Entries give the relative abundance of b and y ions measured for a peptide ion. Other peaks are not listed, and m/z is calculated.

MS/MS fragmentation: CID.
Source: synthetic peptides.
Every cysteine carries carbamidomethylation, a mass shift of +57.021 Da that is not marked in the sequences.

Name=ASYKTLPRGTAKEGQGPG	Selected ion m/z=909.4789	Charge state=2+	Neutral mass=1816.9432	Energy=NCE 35
MZ | RA | assignment
450.235 | 2.0 | b4
487.775 | 2.0 | b9²⁺
544.236 | 5.0 | y6
551.282 | 11.0 | b5
577.799 | 5.0 | y12²⁺
637.864 | 3.0 | b12²⁺
664.366 | 20.0 | b6
672.331 | 18.0 | y7
684.865 | 8.0 | y14²⁺
702.386 | 8.0 | b13²⁺
743.368 | 4.0 | y8
748.913 | 16.0 | y15²⁺
794.926 | 62.0 | b15²⁺
823.436 | 59.0 | b16²⁺
830.444 | 17.0 | y16²⁺
844.416 | 8.0 | y9
871.963 | 7.0 | b17²⁺
873.960 | 15.0 | y17²⁺
901.437 | 6.0 | y10
917.520 | 2.0 | b8
1075.589 | 5.0 | b10
1146.627 | 13.0 | b11
1154.591 | 100.0 | y12
1267.675 | 34.0 | y13
1274.722 | 28.0 | b12
1368.723 | 43.0 | y14
1403.764 | 34.0 | b13
1460.786 | 5.0 | b14
1588.844 | 1.0 | b15
1645.866 | 5.0 | b16

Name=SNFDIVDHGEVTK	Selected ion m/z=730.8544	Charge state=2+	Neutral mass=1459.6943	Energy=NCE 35
MZ | RA | assignment
248.160 | 7.0 | y2
347.229 | 10.0 | y3
349.151 | 7.0 | b3
442.727 | 3.0 | y8²⁺
464.178 | 26.0 | b4
464.712 | 6.0 | b8²⁺
476.271 | 5.0 | y4
499.269 | 8.0 | y9²⁺
533.293 | 26.0 | y5
556.783 | 8.0 | y10²⁺
557.744 | 4.0 | b10²⁺
577.262 | 22.0 | b5
607.278 | 2.0 | b11²⁺
630.317 | 66.0 | y11²⁺
657.802 | 2.0 | b12²⁺
670.352 | 59.0 | y6
676.330 | 10.0 | b6
687.338 | 9.0 | y12²⁺
785.379 | 68.0 | y7
791.357 | 6.0 | b7
884.447 | 100.0 | y8
928.416 | 16.0 | b8
985.437 | 5.0 | b9
997.531 | 35.0 | y9
1112.558 | 35.0 | y10
1114.480 | 24.0 | b10
1213.548 | 29.0 | b11
1259.627 | 10.0 | y11
1314.596 | 9.0 | b12

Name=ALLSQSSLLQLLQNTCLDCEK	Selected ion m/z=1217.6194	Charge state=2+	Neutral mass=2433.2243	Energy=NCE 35
MZ | RA | assignment
385.245 | 1.0 | b4
436.186 | 11.0 | y3
513.303 | 7.0 | b5
551.213 | 30.0 | y4
600.335 | 3.0 | b6
664.297 | 19.0 | y5
687.367 | 4.0 | b7
697.326 | 2.0 | y11²⁺
800.451 | 19.0 | b8
824.328 | 58.0 | y6
874.440 | 3.0 | y14²⁺
913.535 | 31.0 | b9
925.375 | 51.0 | y7
961.471 | 3.0 | y16²⁺
1025.501 | 9.0 | y17²⁺
1039.418 | 93.0 | y8
1041.594 | 40.0 | b10
1069.017 | 17.0 | y18²⁺
1125.559 | 14.0 | y19²⁺
1154.678 | 88.0 | b11
1167.477 | 81.0 | y9
1182.101 | 6.0 | y20²⁺
1267.762 | 41.0 | b12
1280.561 | 100.0 | y10
1393.645 | 60.0 | y11
1395.821 | 41.0 | b13
1509.864 | 17.0 | b14
1521.704 | 73.0 | y12
1610.911 | 26.0 | b15
1634.788 | 35.0 | y13
1747.872 | 10.0 | y14
1770.942 | 7.0 | b16
1834.904 | 12.0 | y15
1884.026 | 13.0 | b17
1921.936 | 10.0 | y16
1999.053 | 13.0 | b18

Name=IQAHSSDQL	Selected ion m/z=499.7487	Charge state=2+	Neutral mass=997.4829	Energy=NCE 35
MZ | RA | assignment
242.150 | 20.4 | b2
260.160 | 5.4 | y2
313.187 | 3.2 | b3
370.172 | 17.2 | b7²⁺
375.187 | 2.1 | y3
379.177 | 19.4 | y7²⁺
434.201 | 100.0 | b8²⁺
443.207 | 8.6 | y8²⁺
450.246 | 7.5 | b4
462.219 | 2.1 | y4
537.278 | 3.2 | b5
549.251 | 4.3 | y5
624.310 | 5.4 | b6
686.310 | 4.3 | y6
739.337 | 26.9 | b7
757.348 | 26.9 | y7
867.396 | 28.0 | b8
885.406 | 4.3 | y8

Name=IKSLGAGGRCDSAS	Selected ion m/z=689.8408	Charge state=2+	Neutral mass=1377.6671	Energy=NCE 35
MZ | RA | assignment
242.186 | 11.0 | b2
329.218 | 7.0 | b3
442.302 | 5.0 | b4
499.324 | 4.0 | b5
500.771 | 1.0 | b10²⁺
539.177 | 2.0 | y5
558.285 | 55.0 | b11²⁺
569.251 | 2.0 | y12²⁺
570.361 | 14.0 | b6
601.801 | 19.0 | b12²⁺
627.382 | 5.0 | b7
633.299 | 42.0 | y13²⁺
637.320 | 59.0 | b13²⁺
752.299 | 11.0 | y7
809.321 | 45.0 | y8
840.505 | 6.0 | b9
880.358 | 20.0 | y9
937.379 | 66.0 | y10
1050.463 | 29.0 | y11
1115.563 | 5.0 | b11
1137.495 | 100.0 | y12

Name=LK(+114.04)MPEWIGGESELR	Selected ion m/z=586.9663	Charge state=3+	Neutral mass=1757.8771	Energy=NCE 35
MZ | RA | assignment
175.119 | 1.0 | y1
244.138 | 2.0 | b3²⁺
252.642 | 2.0 | y4²⁺
288.203 | 4.0 | y2
356.229 | 7.0 | b2
357.186 | 3.0 | b5²⁺
374.185 | 11.0 | y7²⁺
417.246 | 8.0 | y3
430.727 | 23.0 | y8²⁺
450.226 | 30.0 | b6²⁺
487.270 | 6.0 | b3
504.278 | 17.0 | y4
506.768 | 66.0 | b7²⁺
523.767 | 7.0 | y9²⁺
535.279 | 49.0 | b8²⁺
563.789 | 11.0 | b9²⁺
628.311 | 18.0 | b10²⁺
633.320 | 6.0 | y5
636.815 | 6.0 | y11²⁺
671.827 | 6.0 | b11²⁺
690.342 | 33.0 | y6
702.335 | 28.0 | y12²⁺
713.365 | 8.0 | b5
736.348 | 7.0 | b12²⁺
747.363 | 100.0 | y7
792.890 | 6.0 | b13²⁺
823.404 | 6.0 | y13²⁺
860.447 | 5.0 | y8
899.444 | 32.0 | b6
1012.528 | 3.0 | b7

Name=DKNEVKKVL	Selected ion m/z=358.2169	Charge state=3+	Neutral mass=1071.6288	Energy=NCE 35
MZ | RA | assignment
132.102 | 5.0 | y1
231.170 | 2.0 | y2
244.129 | 5.0 | b2
293.645 | 100.0 | b5²⁺
359.265 | 1.0 | y3
415.261 | 20.0 | y7²⁺
421.740 | 7.0 | b7²⁺
471.274 | 19.0 | b8²⁺
479.308 | 10.0 | y8²⁺
487.360 | 26.0 | y4
586.429 | 2.0 | y5

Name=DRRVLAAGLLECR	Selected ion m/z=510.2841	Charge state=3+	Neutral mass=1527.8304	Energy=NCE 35
MZ | RA | assignment
175.119 | 7.1 | y1
214.622 | 3.6 | b3²⁺
289.142 | 3.6 | y4²⁺
320.698 | 7.1 | b5²⁺
335.150 | 92.9 | y2
356.217 | 7.1 | b6²⁺
391.735 | 7.1 | b7²⁺
420.246 | 10.7 | b8²⁺
464.192 | 25.0 | y3
476.788 | 17.9 | b9²⁺
501.774 | 7.1 | y9²⁺
533.330 | 35.7 | b10²⁺
577.276 | 35.7 | y4
597.851 | 100.0 | b11²⁺
629.358 | 10.7 | y11²⁺
677.867 | 14.3 | b12²⁺
690.360 | 7.1 | y5
747.382 | 17.9 | y6
818.419 | 10.7 | y7
889.456 | 3.6 | y8

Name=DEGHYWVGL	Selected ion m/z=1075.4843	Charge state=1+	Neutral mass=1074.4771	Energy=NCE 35
MZ | RA | assignment
439.157 | 5.0 | b4
602.221 | 19.0 | b5
774.393 | 2.0 | y6
788.300 | 36.0 | b6
831.415 | 5.0 | y7
887.368 | 100.0 | b7
944.390 | 16.0 | b8
960.457 | 6.0 | y8

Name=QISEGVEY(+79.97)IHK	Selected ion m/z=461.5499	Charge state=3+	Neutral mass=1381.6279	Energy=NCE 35
MZ | RA | assignment
147.113 | 2.0 | y1
199.132 | 4.0 | y3²⁺
242.150 | 2.0 | b2
284.172 | 3.0 | y2
320.646 | 3.0 | y4²⁺
329.182 | 1.0 | b3
385.168 | 8.0 | y5²⁺
397.256 | 4.0 | y3
434.702 | 6.0 | y6²⁺
463.213 | 1.0 | y7²⁺
515.246 | 2.0 | b5
527.734 | 13.0 | y8²⁺
571.250 | 100.0 | y9²⁺
614.314 | 1.0 | b6
618.768 | 2.0 | b10²⁺
627.792 | 3.0 | y10²⁺
640.285 | 9.0 | y4
769.328 | 13.0 | y5

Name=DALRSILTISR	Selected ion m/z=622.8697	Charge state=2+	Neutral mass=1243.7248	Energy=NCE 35
MZ | RA | assignment
262.151 | 1.0 | y2
375.235 | 2.0 | y3
395.245 | 1.0 | y7²⁺
456.257 | 3.0 | b4
473.296 | 2.0 | y8²⁺
476.283 | 5.0 | y4
492.298 | 2.0 | b9²⁺
529.838 | 2.0 | y9²⁺
543.289 | 2.0 | b5
565.356 | 100.0 | y10²⁺
589.367 | 6.0 | y5
656.373 | 2.0 | b6
702.451 | 3.0 | y6
769.457 | 3.0 | b7
789.483 | 13.0 | y7
870.504 | 4.0 | b8
983.588 | 5.0 | b9
1070.620 | 5.0 | b10